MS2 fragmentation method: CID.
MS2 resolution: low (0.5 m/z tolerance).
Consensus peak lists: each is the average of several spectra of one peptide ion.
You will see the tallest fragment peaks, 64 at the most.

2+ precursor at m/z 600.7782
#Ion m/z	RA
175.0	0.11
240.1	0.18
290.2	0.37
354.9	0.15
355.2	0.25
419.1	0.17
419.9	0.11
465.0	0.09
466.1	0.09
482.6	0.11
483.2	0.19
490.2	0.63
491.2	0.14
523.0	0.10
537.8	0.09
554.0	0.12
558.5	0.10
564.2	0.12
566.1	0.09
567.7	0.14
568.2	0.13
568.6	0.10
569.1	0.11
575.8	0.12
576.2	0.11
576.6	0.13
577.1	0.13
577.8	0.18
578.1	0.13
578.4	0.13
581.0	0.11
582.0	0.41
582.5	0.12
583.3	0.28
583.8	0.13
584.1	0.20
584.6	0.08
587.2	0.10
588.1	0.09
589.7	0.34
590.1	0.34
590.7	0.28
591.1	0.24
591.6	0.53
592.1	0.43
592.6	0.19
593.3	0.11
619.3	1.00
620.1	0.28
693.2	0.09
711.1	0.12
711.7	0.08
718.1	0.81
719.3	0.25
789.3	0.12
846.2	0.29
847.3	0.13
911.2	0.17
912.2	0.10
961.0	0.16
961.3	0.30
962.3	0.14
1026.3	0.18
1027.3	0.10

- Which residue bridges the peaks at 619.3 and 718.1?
  Observed difference: 98.8. Matching residue: valine (V). Residue mass: 99.1.

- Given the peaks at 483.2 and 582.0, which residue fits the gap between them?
  For a gap of 98.8, the match is valine (V), with residue mass 99.1.

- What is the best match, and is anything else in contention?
  E[Glu->pyro-Glu]KDGAVEAEDR 99%

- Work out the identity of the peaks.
  619.3 is y5; 718.1 is y6; 490.2 is y4; 591.6 is precursor-H2O++; 582.0 is b6; 290.2 is y2; 961.3 is y9; 846.2 is y8; 355.2 is b3; 483.2 is b5; 1026.3 is b10; 240.1 is b2; 911.2 is b9; 419.1 is y3; 491.2 is y4 isotope; 962.3 is y9 isotope; 847.3 is y8 isotope; 789.3 is y7; 711.1 is b7; 564.2 is b6-H2O; 175.0 is y1; 912.2 is b9 isotope; 1027.3 is b10 isotope; 693.2 is b7-H2O

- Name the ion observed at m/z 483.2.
  Peak m/z 483.2 -> b5: the first 5 residues (EKDGA), charge 1+.

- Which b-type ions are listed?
  b2, b3, b5, b6, b7, b9 and b10.